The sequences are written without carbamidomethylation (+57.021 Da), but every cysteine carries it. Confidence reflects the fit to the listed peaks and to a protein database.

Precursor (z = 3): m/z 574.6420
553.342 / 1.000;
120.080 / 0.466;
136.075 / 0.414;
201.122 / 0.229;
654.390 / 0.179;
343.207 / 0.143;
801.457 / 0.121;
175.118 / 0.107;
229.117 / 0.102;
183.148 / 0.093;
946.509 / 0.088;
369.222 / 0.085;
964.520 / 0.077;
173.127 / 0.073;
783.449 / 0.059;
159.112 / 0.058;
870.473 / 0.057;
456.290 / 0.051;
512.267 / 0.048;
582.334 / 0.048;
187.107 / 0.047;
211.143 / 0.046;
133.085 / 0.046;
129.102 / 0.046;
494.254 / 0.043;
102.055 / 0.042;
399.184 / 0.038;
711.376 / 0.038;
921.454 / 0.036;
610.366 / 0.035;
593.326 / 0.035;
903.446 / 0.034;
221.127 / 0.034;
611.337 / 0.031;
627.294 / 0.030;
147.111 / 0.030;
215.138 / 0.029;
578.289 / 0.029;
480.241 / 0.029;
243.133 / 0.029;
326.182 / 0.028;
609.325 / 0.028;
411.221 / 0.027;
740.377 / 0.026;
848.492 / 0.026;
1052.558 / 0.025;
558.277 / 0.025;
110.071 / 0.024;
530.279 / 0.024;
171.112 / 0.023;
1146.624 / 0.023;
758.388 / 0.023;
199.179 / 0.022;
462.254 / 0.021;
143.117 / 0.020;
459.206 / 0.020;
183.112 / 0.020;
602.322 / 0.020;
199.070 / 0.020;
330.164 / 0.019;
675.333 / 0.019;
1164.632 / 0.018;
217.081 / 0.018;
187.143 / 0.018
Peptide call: VESLESLYFTPIPAR, 0.99
Modifications: none
Bonds covered: 9 of 14
Observed mass: 1720.904 Da
Residues whose order the peaks leave open: V1-E2, S3-E5, S6-L7, P13-A14
Peaks accounted for:
m/z 102.06: imm(E)
m/z 120.08: imm(F)
m/z 136.08: imm(Y)
m/z 175.12: y1
m/z 183.15: internal PI-CO
m/z 199.07: internal ES-H2O
m/z 201.12: a2
m/z 211.14: internal PI
m/z 215.14: internal LE-CO
m/z 217.08: internal ES
m/z 229.12: b2
m/z 243.13: internal LE
m/z 326.18: y3-NH3
m/z 330.16: internal ESL
m/z 343.21: y3
m/z 411.22: b4-H2O
m/z 456.29: y4
m/z 459.21: internal ESLE
m/z 530.28: a5
m/z 553.34: y5
m/z 558.28: b5
m/z 627.29: b6-H2O
m/z 654.39: y6
m/z 740.38: b7-H2O
m/z 758.39: b7
m/z 783.45: y7-H2O
m/z 801.46: y7
m/z 903.45: b8-H2O
m/z 921.45: b8
m/z 946.51: y8-H2O
m/z 964.52: y8
m/z 1146.62: y10-H2O
m/z 1164.63: y10

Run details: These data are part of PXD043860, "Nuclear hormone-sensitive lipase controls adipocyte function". Organism: Homo sapiens. Proteins were proteolysed with trypsin. Mass spectrometer used: Q Exactive. The peak lists were processed by MaxQuant, which moves fragments of known charge to their 1+ m/z.